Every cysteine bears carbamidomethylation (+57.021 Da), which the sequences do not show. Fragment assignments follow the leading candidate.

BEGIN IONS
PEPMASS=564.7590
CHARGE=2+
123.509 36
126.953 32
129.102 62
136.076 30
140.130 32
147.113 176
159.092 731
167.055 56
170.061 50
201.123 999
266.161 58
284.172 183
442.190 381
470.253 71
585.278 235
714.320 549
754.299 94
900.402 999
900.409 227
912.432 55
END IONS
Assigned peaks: 147.113 = y1; 284.172 = y2; 470.253 = y3; 585.278 = y4; 714.320 = y5; 900.402 = y6; 129.102 = y1-H2O; 266.161 = y2-H2O; 442.190 = y6-NH3++; 201.123 = a2; 159.092 = immonium W
Rank 1: DLWEDWHK - 0.99
Modifications: none
Monoisotopic mass: 1127.5036 Da
Explained intensity: 88%
Bonds covered: 6 of 7
Protein: N(4)-(beta-N-acetylglucosaminyl)-L-asparaginase (LOC113507282, A0A7E5WZS0)
Residues: 149-156
Protein's organism: Trichoplusia ni
Residues whose order the peaks leave open: D1-L2

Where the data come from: The study covers Spodoptera frugiperda and Trichoplusia ni. Conditions of this sample: strain: High Five; material: cells; extract: tryptic peptides, high pH reversed-phase prefractionated; method: MaxQuant Andromeda peak list, HCD FTMS. For digestion, trypsin was used. Where isotope peaks gave a fragment's charge, it was converted to its singly charged m/z.